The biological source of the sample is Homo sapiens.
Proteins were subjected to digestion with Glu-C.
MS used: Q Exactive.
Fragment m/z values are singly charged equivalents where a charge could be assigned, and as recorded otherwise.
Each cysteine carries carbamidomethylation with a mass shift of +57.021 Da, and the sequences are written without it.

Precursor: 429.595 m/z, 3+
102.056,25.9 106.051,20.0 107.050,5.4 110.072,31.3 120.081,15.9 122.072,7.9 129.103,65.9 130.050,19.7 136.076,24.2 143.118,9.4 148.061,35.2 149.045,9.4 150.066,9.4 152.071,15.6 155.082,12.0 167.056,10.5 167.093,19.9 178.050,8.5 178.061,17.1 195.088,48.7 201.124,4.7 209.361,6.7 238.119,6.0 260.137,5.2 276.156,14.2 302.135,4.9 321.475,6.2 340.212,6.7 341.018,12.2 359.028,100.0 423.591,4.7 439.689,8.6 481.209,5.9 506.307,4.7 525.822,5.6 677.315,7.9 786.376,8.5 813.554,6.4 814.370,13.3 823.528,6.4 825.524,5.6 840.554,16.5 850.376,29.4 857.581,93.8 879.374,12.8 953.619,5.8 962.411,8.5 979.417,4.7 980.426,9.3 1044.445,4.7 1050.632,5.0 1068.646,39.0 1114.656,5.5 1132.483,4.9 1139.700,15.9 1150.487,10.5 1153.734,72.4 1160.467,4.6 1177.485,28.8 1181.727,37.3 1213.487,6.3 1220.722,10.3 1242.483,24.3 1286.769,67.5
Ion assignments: 106.051 y1 +S, 506.307 y8++, 1139.700 y9 +K, 825.524 b6, 953.619 b7 +K, 1068.646 b8 +D, 1181.727 b9 +I, 201.124 y2-H2O, 340.212 b5-H2O++, 1050.632 b8-H2O, 525.822 b8-H2O++, 1153.734 a9, 423.591 prec-H2O+++, 1286.769 prec, 110.072 Imm-H, 120.081 Imm-F
Matches:
1) FKRKHKKDIS, probability 0.99
Modified residues: none
Elemental formula: C58H99N19O14
Explained intensity: 29%
Bonds covered: 6 of 9
Peptide ends: one end was not made by the enzyme
Order taken from the database: R3-K6